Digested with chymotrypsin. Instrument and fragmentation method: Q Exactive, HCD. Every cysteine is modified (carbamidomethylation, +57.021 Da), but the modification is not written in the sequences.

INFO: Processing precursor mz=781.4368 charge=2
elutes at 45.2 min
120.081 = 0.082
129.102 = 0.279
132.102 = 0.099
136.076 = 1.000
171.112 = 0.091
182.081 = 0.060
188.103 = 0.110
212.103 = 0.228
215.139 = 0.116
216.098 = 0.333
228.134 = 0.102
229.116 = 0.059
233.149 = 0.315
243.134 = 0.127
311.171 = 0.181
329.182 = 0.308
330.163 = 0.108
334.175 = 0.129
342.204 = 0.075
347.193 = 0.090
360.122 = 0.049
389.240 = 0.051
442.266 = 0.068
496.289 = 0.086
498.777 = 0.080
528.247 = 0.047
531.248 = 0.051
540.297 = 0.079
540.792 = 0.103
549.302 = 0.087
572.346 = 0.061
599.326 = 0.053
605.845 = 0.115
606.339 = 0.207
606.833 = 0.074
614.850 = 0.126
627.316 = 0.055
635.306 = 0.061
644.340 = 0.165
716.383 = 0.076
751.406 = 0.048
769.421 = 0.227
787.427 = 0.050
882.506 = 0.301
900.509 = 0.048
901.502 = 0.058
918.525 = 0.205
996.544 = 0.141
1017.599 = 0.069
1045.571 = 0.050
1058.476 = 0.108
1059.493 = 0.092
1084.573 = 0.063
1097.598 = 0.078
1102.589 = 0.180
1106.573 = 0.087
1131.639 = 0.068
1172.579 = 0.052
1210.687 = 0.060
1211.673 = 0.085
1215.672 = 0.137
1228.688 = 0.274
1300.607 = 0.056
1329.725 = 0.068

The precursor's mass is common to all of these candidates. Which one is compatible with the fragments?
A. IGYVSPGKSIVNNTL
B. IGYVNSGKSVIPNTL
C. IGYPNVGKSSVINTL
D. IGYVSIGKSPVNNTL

Answer C: IGYPNVGKSSVINTL.

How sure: 0.90
Matched peaks: 132.102 y1, 233.149 y2, 347.193 y3, 918.525 y9, 1017.599 y10, 1131.639 y11, 1228.688 y12, 614.850 y12^2, 171.112 b2, 334.175 b3, 644.340 b6, 1102.589 b11, 1215.672 b12, 1329.725 b13, 215.139 y2-H2O, 329.182 y3-H2O, 330.163 y3-NH3, 442.266 y4-H2O, 716.383 y7-NH3, 900.509 y9-H2O, 901.502 y9-NH3, 1210.687 y12-H2O, 1211.673 y12-NH3, 605.845 y12-H2O^2, 606.339 y12-NH3^2, 528.247 b5-NH3, 627.316 b6-NH3, 1084.573 b11-H2O, 188.103 internal NT-CO, 212.103 internal PN, 216.098 internal NT, 228.134 internal IN, 311.171 internal PNV, 496.289 internal PNVGK, 136.076 Imm-Y